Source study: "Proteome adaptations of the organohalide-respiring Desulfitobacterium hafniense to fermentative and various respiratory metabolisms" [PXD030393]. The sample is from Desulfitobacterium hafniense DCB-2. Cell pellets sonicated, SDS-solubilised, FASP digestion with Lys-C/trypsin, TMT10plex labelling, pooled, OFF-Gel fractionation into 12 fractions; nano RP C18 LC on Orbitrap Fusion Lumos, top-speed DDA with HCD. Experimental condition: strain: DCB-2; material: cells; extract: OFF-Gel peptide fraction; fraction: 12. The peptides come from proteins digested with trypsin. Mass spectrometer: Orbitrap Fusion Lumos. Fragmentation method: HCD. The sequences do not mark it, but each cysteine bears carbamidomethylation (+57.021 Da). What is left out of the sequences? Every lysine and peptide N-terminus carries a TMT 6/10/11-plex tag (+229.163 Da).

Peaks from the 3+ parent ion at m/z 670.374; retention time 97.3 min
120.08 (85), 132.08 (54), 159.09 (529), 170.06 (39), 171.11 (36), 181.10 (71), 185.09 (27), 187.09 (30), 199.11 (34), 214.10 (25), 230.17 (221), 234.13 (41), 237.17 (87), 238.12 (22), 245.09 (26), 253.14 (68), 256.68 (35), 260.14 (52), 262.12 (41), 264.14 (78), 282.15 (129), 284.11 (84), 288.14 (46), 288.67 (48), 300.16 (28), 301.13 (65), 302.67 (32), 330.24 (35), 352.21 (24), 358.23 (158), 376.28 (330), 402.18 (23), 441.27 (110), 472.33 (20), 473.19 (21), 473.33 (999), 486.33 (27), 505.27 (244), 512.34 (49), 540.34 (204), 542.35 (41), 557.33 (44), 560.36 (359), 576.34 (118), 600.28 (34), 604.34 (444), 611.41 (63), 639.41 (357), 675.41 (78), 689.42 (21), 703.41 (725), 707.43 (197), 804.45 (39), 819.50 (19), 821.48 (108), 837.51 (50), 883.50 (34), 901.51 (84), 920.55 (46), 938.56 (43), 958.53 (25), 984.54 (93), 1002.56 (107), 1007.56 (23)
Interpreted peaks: immonium F = 120.08 | immonium W = 159.09 | int PT-CO = 171.11 | int PT-H2O = 181.10 | int SP = 185.09 | int PT = 199.11 | whole tag = 230.17 | int NF-CO = 234.13 | y2++ = 237.17 | int TW-CO = 260.14 | int NF = 262.12 | int PTT-H2O = 282.15 | int TW = 288.14 | int PTT = 300.16 | int WN = 301.13 | a1+ = 330.24 | b1+ = 358.23 | y1+ = 376.28 | int TWN = 402.18 | b2-CH4SO+ = 441.27 | y2+ = 473.33 | b2+ = 505.27 | b3-CH4SO+ = 540.34 | y3-H2O+ = 542.35 | y3+ = 560.36 | a3+ = 576.34 | int PTTWN = 600.28 | b3+ = 604.34 | b4-CH4SO+ = 639.41 | a4+ = 675.41 | y4-H2O+ = 689.42 | b4+ = 703.41 | y4+ = 707.43 | y5-NH3+ = 804.45 | y5+ = 821.48 | b6-CH4SO+ = 837.51 | b6-H2O+ = 883.50 | b6+ = 901.51 | b7-CH4SO+ = 938.56 | b7-H2O+ = 984.54 | b7+ = 1002.56 | y6+ = 1007.56
Best match: QM[Oxidation]VVPTTWNFSPK (99%)
PTMs: oxidation on M2
Calculated mass: 2008.0858 Da
Share of listed intensity explained: 88%
Bonds covered: 11 of 12
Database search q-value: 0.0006
From protein: Hydrogen:quinone oxidoreductase (Dhaf_2742, B8FWF6)
Protein positions: 448-460
Taxon: Desulfitobacterium hafniense
Cleavage: one end was not made by the enzyme